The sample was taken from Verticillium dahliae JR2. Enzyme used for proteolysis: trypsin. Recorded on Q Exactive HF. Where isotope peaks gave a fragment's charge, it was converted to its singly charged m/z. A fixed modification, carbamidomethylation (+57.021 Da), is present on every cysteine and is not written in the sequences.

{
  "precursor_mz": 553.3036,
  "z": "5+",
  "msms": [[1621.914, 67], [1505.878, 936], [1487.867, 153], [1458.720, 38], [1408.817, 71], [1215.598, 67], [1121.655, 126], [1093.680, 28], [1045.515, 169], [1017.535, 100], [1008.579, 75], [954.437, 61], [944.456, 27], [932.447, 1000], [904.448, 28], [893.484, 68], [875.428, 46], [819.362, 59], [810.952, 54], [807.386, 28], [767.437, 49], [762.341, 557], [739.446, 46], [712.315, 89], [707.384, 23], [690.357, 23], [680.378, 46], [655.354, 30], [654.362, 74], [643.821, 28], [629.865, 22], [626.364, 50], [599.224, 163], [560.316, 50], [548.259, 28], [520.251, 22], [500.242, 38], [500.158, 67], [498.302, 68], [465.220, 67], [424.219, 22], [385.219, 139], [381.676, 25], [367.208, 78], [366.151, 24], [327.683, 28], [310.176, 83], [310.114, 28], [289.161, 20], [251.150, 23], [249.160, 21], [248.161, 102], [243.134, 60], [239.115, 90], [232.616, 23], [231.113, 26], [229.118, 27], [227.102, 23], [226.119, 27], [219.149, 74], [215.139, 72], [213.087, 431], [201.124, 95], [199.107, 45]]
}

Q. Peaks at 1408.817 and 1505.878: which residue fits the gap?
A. With a residue mass of 97.053, proline (P) matches the gap of 97.061.

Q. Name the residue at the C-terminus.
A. Lysine, symbol K.

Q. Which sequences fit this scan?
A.
#1 FDREVDIGIPDPTGRLEILQIHTK, high

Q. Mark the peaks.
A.
m/z 199.107: int PT
m/z 201.124: int EV-28
m/z 213.087: int PD
m/z 215.139: int LE-28
m/z 229.118: int EV
m/z 239.115: int HT
m/z 243.134: int LE
m/z 248.161: y2
m/z 251.150: int IH
m/z 367.208: y3-18
m/z 381.676: b6(2+)
m/z 385.219: y3
m/z 498.302: y4
m/z 500.242: int DREV
m/z 626.364: y5
m/z 739.446: y6
m/z 762.341: b6
m/z 810.952: y14(2+)
m/z 875.428: b7
m/z 904.448: a8
m/z 932.447: b8
m/z 1408.817: y12
m/z 1487.867: y13-18
m/z 1505.878: y13

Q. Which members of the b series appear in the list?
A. b6, b7 and b8.

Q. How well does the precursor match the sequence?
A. The theoretical value, m/z 553.3025, yields a relative error of +1.9 ppm.

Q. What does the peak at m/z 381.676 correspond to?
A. At m/z 381.676: b6(2+), corresponding to the first 6 residues (FDREVD), charge 2+.

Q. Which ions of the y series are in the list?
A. y2, y3, y4, y5, y6, y12, y13 and y14.